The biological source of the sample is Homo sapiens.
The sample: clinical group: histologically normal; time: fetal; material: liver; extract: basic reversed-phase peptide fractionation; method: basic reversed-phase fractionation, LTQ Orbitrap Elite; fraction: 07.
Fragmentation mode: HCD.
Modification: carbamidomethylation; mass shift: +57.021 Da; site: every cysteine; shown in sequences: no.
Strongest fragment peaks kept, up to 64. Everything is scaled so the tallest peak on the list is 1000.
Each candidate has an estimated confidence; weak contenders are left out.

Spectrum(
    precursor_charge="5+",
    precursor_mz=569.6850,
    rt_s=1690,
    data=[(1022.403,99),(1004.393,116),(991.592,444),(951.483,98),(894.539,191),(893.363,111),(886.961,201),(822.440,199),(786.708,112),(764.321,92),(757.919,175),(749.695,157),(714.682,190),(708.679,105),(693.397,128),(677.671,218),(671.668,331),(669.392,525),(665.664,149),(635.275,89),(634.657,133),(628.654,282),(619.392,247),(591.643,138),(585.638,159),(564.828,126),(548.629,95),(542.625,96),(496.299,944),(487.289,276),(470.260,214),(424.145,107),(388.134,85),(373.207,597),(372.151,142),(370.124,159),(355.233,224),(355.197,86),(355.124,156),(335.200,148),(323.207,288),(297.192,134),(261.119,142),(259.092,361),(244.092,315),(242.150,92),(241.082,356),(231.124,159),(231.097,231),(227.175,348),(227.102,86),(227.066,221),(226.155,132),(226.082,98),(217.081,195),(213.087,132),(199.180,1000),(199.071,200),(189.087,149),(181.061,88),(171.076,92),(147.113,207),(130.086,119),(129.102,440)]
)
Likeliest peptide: LIQDQSEEEEEEEKHPPKPAKPEK
Probability: 99%
Modified residues: none
Chemical formula: C122H194N32O46
Calculated mass: 2843.3825 Da
Mass error: +2.1 ppm
Explained intensity: 75%
Backbone bonds with an ion: 16 of 23
Organism: Homo sapiens
Peak assignments: 129.102 -> y1-H2O, 130.086 -> y1-NH3, 147.113 -> y1, 189.087 -> internal SE-CO, 199.071 -> internal SE-H2O, 199.180 -> a2, 217.081 -> internal SE, 226.155 -> internal PK, 227.102 -> internal PE, 227.175 -> b2, 231.097 -> internal EE-CO, 241.082 -> internal EE-H2O, 242.150 -> y4-H2O^2, 244.092 -> internal QD, 259.092 -> internal EE, 297.192 -> internal KPA, 323.207 -> internal PPK, 335.200 -> y6^2, 355.197 -> y3-H2O, 355.233 -> b3, 370.124 -> internal EEE-H2O, 372.151 -> internal QDQ, 373.207 -> y3, 388.134 -> internal EEE, 470.260 -> b4, 496.299 -> y9^2, 548.629 -> y14^3, 564.828 -> y10^2, 591.643 -> y15^3, 619.392 -> internal PPKPAK, 634.657 -> y16^3, 669.392 -> y6, 677.671 -> y17^3, 693.397 -> y12^2, 749.695 -> y19^3, 757.919 -> y13^2, 822.440 -> y14^2, 886.961 -> y15^2, 894.539 -> y8, 951.483 -> y16^2, 991.592 -> y9